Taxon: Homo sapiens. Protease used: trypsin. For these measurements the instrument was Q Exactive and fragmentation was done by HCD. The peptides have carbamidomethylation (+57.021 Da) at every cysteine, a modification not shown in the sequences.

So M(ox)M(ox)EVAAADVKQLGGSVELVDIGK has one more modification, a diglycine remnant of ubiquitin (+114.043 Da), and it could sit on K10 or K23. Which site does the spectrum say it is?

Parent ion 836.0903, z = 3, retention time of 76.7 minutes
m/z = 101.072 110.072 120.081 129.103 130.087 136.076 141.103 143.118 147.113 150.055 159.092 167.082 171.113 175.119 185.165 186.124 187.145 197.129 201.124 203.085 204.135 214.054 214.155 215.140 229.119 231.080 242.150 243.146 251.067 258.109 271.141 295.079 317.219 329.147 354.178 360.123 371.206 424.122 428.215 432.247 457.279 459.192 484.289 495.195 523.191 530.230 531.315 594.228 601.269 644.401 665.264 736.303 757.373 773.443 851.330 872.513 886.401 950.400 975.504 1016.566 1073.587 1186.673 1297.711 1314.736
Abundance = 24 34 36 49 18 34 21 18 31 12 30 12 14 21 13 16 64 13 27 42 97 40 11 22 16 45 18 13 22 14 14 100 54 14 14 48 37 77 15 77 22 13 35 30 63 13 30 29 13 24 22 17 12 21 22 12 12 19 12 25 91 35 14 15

On the basis of y(2) at 204.135, y(3) at 317.219 and y(4) at 432.247, the site that fits is K10, not K23. M(ox)M(ox)EVAAADVK(gg)QLGGSVELVDIGK, with K10 as the site.

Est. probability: 99%
Fragment assignments: 295.079 [b(2)] | 204.135 [y(2)] | 1073.587 [y(11)] | 424.122 [b(3)] | 432.247 [y(4)] | 523.191 [b(4)] | 317.219 [y(3)] | 129.103 [y(1)-H2O] | 360.123 [b(3)-CH4SO] | 231.080 [b(2)-CH4SO] | 371.206 [int. K(gg)Q] | 484.289 [int. K(gg)QL] | 1186.673 [y(12)] | 147.113 [y(1)] | 531.315 [y(5)] | 495.195 [a(4)] | 594.228 [b(5)] | 201.124 [int. EV-CO] | 1016.566 [y(10)] | 644.401 [y(6)] | 101.072 [immonium Q] | 851.330 [b(8)] | 665.264 [b(6)] | 773.443 [y(7)] | 950.400 [b(9)] | 130.087 [y(1)-NH3] | 143.118 [int. VA-CO] | 242.150 [int. QL] | 736.303 [b(7)] | 229.119 [int. EV] | 186.124 [y(2)-H2O] | 1314.736 [y(13)] | 258.109 [int. AAD] | 1297.711 [y(13)-NH3] | 171.113 [int. VA] | 329.147 [int. AAAD] | 530.230 [b(5)-CH4SO] | 601.269 [b(6)-CH4SO] | 459.192 [b(4)-CH4SO] | 872.513 [y(8)] | 886.401 [b(9)-CH4SO] | 214.155 [int. QL-CO]